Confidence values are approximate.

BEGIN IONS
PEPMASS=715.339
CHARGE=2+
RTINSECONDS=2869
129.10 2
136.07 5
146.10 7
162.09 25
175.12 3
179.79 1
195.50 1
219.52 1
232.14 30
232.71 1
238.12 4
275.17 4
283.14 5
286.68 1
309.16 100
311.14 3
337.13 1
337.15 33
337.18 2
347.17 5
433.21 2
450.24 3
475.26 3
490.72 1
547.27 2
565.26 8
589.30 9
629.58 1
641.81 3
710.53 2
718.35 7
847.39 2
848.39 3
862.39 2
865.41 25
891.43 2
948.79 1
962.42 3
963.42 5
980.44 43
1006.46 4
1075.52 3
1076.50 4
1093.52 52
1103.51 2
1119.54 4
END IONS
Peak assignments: no assignments
ID: not identified
Measured neutral mass: 1428.663 Da

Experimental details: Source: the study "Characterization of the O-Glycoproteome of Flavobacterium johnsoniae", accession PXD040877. This sample is of Flavobacterium johnsoniae UW101 origin. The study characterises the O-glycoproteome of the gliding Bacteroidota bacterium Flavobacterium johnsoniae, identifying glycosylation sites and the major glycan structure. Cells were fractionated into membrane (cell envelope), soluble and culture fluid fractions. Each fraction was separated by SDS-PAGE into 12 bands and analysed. Conditions of this sample: strain: UW101; extract: SDS-PAGE gel bands, trypsin digest. The sample was digested using trypsin. The spectra were recorded on Orbitrap Fusion Lumos.